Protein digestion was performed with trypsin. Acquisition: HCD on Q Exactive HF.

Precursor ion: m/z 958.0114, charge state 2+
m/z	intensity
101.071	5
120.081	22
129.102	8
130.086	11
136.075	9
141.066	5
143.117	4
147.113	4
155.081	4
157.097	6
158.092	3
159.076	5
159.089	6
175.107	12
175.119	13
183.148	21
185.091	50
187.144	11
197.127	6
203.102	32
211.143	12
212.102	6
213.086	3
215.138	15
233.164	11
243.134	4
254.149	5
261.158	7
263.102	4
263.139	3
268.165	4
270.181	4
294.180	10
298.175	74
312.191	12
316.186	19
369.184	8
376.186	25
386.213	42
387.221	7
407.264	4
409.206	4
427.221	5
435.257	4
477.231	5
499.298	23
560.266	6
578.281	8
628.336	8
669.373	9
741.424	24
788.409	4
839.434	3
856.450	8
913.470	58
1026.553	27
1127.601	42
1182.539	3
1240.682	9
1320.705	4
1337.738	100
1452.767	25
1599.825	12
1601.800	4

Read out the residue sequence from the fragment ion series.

The precursor ion (m/z 958.0114, charge 2+) has a neutral mass of 1914.008 Da.

Series: y; read from: C-terminus; start: water plus a proton (19.018):
y1 175.119: +156.101 = R
y3 386.213: +211.094 = possibly N + P
y4 499.298: +113.085 = L/I
y5 628.336: +129.038 = E
y6 741.424: +113.088 = L/I
y7 856.450: +115.026 = D
y8 913.470: +57.020 = G
y9 1026.553: +113.083 = L/I
y10 1127.601: +101.048 = T
y11 1240.682: +113.081 = L/I
y12 1337.738: +97.056 = P
y13 1452.767: +115.029 = D
y14 1599.825: +147.058 = F
Difference between MH+ and the last y ion: 315.19 = a gap of unknown composition

Start at 1.007 (a proton) and follow the b series from the N-terminus:
b2 203.102: +202.095 = possibly A + M, or T + T
b3 316.186: +113.084 = L/I
b5 578.281: +262.095 = possibly D + F, or M + M
b7 788.409: +210.128 = possibly L/I + P

These singly charged ions give only part of the sequence: [202.095]LFDPLTLGDLEL[211.094]R. L stands for leucine or isoleucine, which have the same mass.

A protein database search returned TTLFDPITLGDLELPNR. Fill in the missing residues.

TT weighs 202.095, for the gap of 202.095.
PN weighs 211.096, for the gap of 211.094.
Whole peptide: calculated 1914.010 Da, measured 1914.008.

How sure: almost certain
Peak assignments:
175.119  y1+
386.213  y3+
499.298  y4+
628.336  y5+
741.424  y6+
856.450  y7+
913.470  y8+
1026.553  y9+
1127.601  y10+
1240.682  y11+
1337.738  y12+
669.373  y12++
1452.767  y13+
1599.825  y14+
203.102  b2+
316.186  b3+
578.281  b5+
788.409  b7+
158.092  y1-NH3+
369.184  y3-NH3+
1320.705  y12-NH3+
185.091  b2-H2O+
298.175  b3-H2O+
560.266  b5-H2O+
175.107  a2+
183.148  int PI-CO
187.144  int TL-CO
197.127  int TL-H2O
211.143  int PI
212.102  int PN
213.086  int DP
215.138  int TL
233.164  int LF-CO
243.134  int LE
261.158  int LF
263.102  int FD
294.180  int PIT-H2O
312.191  int PIT
376.186  int LFD
477.231  int TLFD
120.081  immonium F